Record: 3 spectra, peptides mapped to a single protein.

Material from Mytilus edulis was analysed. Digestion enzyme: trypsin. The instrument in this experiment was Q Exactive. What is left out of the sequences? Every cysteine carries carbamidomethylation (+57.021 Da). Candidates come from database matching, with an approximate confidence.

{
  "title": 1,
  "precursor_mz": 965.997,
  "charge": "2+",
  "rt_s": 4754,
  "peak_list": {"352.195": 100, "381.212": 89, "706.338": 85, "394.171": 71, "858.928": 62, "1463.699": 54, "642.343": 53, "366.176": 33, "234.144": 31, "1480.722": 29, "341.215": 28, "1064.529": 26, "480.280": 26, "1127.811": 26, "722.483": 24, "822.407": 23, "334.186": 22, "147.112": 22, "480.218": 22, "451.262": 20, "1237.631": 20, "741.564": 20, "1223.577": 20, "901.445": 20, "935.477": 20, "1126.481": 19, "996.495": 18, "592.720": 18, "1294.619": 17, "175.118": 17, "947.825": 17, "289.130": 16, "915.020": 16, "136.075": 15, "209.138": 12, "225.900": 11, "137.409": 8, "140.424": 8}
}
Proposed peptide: LTHVQDQLEQTSAVFSK
Reliability: near certain
Runners-up: none
Annotation:
mz,ion
147.112,y1
234.144,y2
334.186,b3-H2O
352.195,b3
381.212,y3
451.262,b4
480.218,int HVQD
480.280,y4
822.407,b7
858.928,y15^2
996.495,y9
1064.529,b9
1237.631,y11
1463.699,y13-NH3
1480.722,y13

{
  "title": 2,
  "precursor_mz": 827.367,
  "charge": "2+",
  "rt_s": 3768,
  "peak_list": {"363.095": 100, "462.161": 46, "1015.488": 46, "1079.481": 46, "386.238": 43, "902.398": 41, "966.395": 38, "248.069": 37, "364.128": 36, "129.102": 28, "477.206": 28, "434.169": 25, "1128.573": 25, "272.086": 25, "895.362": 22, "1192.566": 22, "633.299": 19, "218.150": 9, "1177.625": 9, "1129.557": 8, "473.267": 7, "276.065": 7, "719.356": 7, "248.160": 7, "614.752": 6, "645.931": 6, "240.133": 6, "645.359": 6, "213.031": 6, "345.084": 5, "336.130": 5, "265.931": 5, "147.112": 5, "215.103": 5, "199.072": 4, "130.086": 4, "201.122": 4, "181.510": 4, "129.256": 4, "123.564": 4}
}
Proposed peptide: SCDVILAM(ox)DCSPAAK
Reliability: near certain
Runners-up: none
Annotation:
mz,ion
129.102,y1-H2O
130.086,y1-NH3
147.112,y1
201.122,y2-NH3
215.103,int DV
218.150,y2
240.133,int PAA
248.069,b2
276.065,int CD
345.084,b3-H2O
363.095,b3
386.238,y4
434.169,a4
462.161,b4
473.267,y5
633.299,y6
895.362,y8
902.398,y9-CH4SO
966.395,y9
1015.488,y10-CH4SO
1079.481,y10
1128.573,y11-CH4SO
1192.566,y11

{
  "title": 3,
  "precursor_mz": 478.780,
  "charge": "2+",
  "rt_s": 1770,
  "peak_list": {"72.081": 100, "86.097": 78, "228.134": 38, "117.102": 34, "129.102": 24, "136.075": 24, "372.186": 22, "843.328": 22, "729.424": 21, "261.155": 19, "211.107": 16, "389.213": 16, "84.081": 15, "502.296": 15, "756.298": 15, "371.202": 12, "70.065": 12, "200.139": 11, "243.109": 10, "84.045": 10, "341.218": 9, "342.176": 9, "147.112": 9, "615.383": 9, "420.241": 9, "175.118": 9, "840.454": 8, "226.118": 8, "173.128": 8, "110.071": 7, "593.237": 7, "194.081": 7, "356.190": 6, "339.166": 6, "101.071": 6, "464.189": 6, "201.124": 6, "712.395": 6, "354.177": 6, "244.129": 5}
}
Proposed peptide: VQNLIQNK
Reliability: near certain
Runners-up: none
Annotation:
mz,ion
72.081,V immonium
84.045,Q-NH3 immonium
84.081,K-NH3 immonium
86.097,L/I immonium
101.071,Q immonium
129.102,y1-H2O
147.112,y1
200.139,a2
211.107,b2-NH3
228.134,b2
243.109,int QN
244.129,y2-NH3
261.155,y2
341.218,int NLI
342.176,b3
356.190,int QNL
371.202,y3-H2O
372.186,y3-NH3
389.213,y3
502.296,y4
615.383,y5
712.395,y6-NH3
729.424,y6
840.454,y7-NH3
Looks chimeric with: ISYECER/2 at m/z 478.71, with y1 175.118, b2 201.124, y3 464.189, y4 593.237, y5 756.298, y6 843.328

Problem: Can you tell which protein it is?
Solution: Vitellogenin (MEDL_8662, A0A8S3QDI8).